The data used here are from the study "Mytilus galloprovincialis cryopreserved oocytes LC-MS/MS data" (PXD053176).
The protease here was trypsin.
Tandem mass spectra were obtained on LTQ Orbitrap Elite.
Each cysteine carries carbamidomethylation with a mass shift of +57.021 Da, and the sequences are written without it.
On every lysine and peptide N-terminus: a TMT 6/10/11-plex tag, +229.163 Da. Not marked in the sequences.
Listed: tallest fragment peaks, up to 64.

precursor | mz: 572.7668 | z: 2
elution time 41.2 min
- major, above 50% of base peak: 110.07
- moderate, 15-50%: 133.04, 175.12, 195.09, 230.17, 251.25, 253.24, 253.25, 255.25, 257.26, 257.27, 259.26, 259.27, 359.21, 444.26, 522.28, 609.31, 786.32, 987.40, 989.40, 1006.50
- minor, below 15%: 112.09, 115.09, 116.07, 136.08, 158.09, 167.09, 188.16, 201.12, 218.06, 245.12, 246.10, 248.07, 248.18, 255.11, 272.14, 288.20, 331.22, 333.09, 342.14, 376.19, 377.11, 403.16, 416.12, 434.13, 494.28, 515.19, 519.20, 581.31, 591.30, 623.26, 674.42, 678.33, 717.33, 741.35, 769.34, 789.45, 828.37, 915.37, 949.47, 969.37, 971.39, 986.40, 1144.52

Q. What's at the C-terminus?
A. That is arginine (R).

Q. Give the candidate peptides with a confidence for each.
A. EYSCSNR
Confidence: 0.95

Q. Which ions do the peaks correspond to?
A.
* 112.09 = Imm-R-NH3
* 133.04 = Imm-C(cam)
* 136.08 = Imm-Y
* 158.09 = y1-NH3
* 175.12 = y1
* 230.17 = whole tag
* 272.14 = y2-NH3
* 331.22 = a1
* 359.21 = b1
* 376.19 = y3
* 494.28 = a2
* 519.20 = y4-NH3
* 522.28 = b2
* 581.31 = a3
* 591.30 = b3-H2O
* 609.31 = b3
* 623.26 = y5
* 741.35 = a4
* 769.34 = b4
* 786.32 = y6
* 1144.52 = p

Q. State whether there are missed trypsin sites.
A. No site was missed.